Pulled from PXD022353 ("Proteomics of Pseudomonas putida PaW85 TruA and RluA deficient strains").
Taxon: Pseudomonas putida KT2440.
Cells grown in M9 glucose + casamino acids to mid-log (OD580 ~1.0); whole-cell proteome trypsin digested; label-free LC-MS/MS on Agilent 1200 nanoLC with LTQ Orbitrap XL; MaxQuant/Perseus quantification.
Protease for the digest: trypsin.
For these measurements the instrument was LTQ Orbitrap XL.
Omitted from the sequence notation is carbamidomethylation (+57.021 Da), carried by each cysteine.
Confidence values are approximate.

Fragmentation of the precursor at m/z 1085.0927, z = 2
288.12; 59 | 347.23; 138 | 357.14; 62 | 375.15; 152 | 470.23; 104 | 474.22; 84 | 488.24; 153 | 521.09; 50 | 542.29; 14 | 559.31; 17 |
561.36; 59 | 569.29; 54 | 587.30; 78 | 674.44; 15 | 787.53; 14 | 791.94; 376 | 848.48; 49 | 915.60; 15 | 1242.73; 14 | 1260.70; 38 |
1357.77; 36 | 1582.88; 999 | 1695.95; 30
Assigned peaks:
288.12 → internal SEA
347.23 → y3
375.15 → internal SSEA
474.22 → b5
559.31 → a6
561.36 → y5
569.29 → b6-18
587.30 → b6
674.44 → y6
787.53 → y7
791.94 → y14^2
848.48 → y15^2
915.60 → y8
1242.73 → y11
1357.77 → y12
1582.88 → y14
1695.95 → y15
Match: VSSEALPQDNNVQILTISIK, probability 90%
Modifications: none | Monoisotopic mass: 2168.1689 Da | Error: +0.9 ppm | Intensity explained: 84% | Cleavages seen: 9 of 19 | Protein match: Tol-Pal system protein TolR (tolR, Q88NI7) | Protein's organism: Pseudomonas putida | Observed mass: 2168.171 Da